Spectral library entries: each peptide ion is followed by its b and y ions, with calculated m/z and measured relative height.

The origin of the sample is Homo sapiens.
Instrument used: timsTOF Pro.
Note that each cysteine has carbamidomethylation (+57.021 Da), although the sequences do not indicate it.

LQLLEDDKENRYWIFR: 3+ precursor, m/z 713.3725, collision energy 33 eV
242.150 41 b2
355.234 52 b3
435.271 20 y3
468.318 9 b4
527.783 19 y7++
597.361 27 b5
621.351 11 y4
656.352 33 y9++
713.865 33 y10++
771.378 47 y11++
784.414 14 y5
827.415 28 b7
835.900 26 y12++
852.423 19 b13++
892.442 58 y13++
948.984 100 y14++
1013.013 26 y15++
1084.552 9 b9

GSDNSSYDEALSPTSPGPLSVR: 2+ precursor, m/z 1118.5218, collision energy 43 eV
361.219 39 y3
461.163 59 b5
474.303 47 y4
571.356 47 y5
628.378 64 y6
711.258 48 b7
725.430 100 y7
812.462 56 y8
826.285 49 b8
913.510 52 y9
955.328 29 b9
1010.563 91 y10
1026.365 32 b10
1097.595 79 y11
1139.449 77 b11
1210.679 26 y12
1226.481 59 b12
1281.716 11 y13
1424.581 31 b14
1511.613 26 b15
1525.786 40 y15
1688.849 41 y16

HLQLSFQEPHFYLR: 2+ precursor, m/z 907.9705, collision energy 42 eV
251.150 100 b2
288.203 45 y2
379.209 66 b3
451.266 57 y3
492.293 9 b4
579.325 33 b5
598.335 37 y4
726.393 68 b6
735.394 35 y5
832.446 57 y6
854.452 55 b7
961.489 48 y7
983.495 45 b8
1089.548 34 y8
1236.616 25 y9
1323.648 8 y10
1364.675 33 b11
1436.732 33 y11
1564.791 8 y12

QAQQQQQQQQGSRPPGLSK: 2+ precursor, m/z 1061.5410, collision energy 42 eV
584.279 95 b5
598.356 89 y6
712.337 85 b6
754.457 100 y7
1368.625 62 b12

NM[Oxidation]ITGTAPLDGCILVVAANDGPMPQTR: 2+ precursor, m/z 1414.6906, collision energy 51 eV
262.086 73 b2
276.167 55 y2
375.170 66 b3
476.217 54 b4
501.278 100 y4
533.239 11 b5
634.286 47 b6
705.324 49 b7
786.393 48 y7
901.420 22 y8
915.460 10 b9
1015.463 39 y9
1030.487 36 b10
1086.500 37 y10
1087.509 14 b11
1157.537 29 y11
1256.605 32 y12
1468.758 13 y14
1572.776 26 b15
1581.842 46 y15
1671.844 57 b16

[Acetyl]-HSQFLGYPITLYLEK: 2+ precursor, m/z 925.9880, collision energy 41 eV
267.109 67 b2
389.239 24 y3
395.167 25 b3
542.236 47 b4
552.303 42 y4
655.320 58 b5
665.387 86 y5
712.341 10 b6
766.435 29 y6
875.405 72 b7
879.519 11 y7
972.457 52 b8
976.571 100 y8
1085.542 11 b9
1139.635 65 y9
1186.589 66 b10
1196.656 10 y10
1309.740 31 y11
1456.809 11 y12

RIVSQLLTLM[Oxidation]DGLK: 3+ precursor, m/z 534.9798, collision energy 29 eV
317.218 82 y3
369.261 61 b3
432.245 73 y4
456.293 91 b4
579.281 64 y5
584.352 62 b5
692.365 73 y6
697.436 100 b6
793.412 51 y7
810.520 66 b7

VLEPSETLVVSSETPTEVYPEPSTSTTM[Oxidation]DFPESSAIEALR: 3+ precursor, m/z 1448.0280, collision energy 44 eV
288.203 52 y2
359.240 56 y3
488.283 97 y4
601.367 25 y5
655.330 28 b6
672.404 52 y6
756.377 75 b7
759.436 55 y7
842.398 54 y15++
846.468 50 y8
869.461 47 b8
968.530 87 b9
975.511 69 y9
1028.481 52 y19++
1067.598 45 b10
1072.563 58 y10
1141.528 100 y21++
1154.630 20 b11
1219.632 25 y11
1223.060 72 y22++
1241.662 48 b12
1272.594 50 y23++
1370.705 22 b13
1436.166 71 y26++
1471.753 10 b14
1486.689 57 y27++
1638.243 26 y30++
1687.777 50 y31++

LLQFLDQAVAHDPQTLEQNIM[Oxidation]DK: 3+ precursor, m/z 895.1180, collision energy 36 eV
227.175 17 b2
355.234 73 b3
409.175 46 y3
502.302 53 b4
522.259 36 y4
554.271 56 y9++
615.386 34 b5
618.840 38 b11++
636.302 25 y5
666.827 33 y11++
676.354 49 b12++
724.340 38 y12++
730.413 6 b6
764.361 29 y6
788.910 31 b14++
792.870 25 y13++
828.388 16 y14++
839.433 39 b15++
858.472 29 b7
877.923 25 y15++
893.403 91 y7
895.975 32 b16++
913.441 45 y16++
929.509 36 b8
977.470 62 y17++
1006.487 30 y8
1024.526 16 b18++
1028.578 24 b9
1034.984 81 y18++
1091.526 45 y19++
1099.615 12 b10
1107.535 29 y9
1165.060 100 y20++
1211.607 30 b21++
1229.089 29 y21++
1236.674 16 b11
1285.631 6 y22++
1332.646 32 y11
1351.700 33 b12
1655.769 15 y14